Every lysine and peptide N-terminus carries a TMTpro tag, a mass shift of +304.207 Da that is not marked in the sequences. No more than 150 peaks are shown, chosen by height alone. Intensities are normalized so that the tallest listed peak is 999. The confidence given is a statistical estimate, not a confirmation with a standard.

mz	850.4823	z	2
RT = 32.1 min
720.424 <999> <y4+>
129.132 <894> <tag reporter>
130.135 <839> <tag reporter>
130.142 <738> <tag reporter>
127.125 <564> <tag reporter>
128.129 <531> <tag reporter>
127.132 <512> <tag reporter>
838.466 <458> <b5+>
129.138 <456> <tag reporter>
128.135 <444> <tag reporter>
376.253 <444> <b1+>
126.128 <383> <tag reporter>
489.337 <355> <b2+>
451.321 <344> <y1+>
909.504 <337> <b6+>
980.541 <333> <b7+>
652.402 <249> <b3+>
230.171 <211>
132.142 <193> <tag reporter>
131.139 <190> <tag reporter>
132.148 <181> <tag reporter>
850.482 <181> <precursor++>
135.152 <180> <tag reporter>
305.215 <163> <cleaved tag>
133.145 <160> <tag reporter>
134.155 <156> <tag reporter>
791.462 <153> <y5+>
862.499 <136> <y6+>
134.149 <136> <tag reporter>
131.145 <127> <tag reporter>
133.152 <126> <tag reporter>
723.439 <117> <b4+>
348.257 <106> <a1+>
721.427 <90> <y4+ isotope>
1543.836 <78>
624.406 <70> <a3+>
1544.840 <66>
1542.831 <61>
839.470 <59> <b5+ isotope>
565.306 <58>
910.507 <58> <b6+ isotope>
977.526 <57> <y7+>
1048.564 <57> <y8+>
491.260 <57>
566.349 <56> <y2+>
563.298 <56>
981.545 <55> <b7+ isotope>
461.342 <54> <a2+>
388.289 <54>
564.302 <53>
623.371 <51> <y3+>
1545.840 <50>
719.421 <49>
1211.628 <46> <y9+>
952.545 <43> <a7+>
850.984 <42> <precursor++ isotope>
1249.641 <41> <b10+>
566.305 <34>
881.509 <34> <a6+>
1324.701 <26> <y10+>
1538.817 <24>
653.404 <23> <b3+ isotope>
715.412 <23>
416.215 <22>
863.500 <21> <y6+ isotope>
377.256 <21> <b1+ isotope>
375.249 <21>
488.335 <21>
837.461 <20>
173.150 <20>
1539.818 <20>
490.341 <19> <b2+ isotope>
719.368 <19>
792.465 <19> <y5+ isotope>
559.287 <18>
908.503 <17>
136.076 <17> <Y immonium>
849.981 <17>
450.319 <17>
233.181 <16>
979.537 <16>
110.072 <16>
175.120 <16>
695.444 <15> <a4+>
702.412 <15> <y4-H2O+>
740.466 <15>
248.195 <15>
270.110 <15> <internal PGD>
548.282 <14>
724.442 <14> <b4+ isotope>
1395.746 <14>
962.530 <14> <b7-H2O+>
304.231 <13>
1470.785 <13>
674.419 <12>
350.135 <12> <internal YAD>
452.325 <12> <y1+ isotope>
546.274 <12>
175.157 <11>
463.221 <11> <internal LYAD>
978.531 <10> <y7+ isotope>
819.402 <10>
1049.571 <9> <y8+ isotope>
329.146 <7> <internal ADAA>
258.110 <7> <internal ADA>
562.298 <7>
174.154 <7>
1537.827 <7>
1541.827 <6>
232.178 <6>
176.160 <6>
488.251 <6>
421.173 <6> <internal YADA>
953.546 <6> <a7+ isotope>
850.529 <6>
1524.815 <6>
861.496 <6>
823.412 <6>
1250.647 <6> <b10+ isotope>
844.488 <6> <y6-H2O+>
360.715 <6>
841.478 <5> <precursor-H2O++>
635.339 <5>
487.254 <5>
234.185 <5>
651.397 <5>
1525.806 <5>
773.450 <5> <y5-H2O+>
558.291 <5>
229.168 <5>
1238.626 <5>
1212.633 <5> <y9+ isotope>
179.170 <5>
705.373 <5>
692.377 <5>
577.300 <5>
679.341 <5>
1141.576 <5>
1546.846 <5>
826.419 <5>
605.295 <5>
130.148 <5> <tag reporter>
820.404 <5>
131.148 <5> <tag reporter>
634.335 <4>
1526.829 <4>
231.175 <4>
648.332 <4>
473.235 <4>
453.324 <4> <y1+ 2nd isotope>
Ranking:
1) ALYADAAPGDK (99%)
Modifications: only the fixed ones
Molecular formula: C64[13C]14H124N14[15N]4O23
Precursor error: +3.7 ppm
From protein: Isoform 2 of Sarcalumenin (Srl, Q7TQ48-1)
Organism: Mus musculus
Precursor neutral mass: 1698.950 Da

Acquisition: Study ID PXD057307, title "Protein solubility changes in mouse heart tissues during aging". The sample comes from Mus musculus. Proteolysis was carried out with trypsin. Instrument: Q Exactive HF (fragmentation by HCD).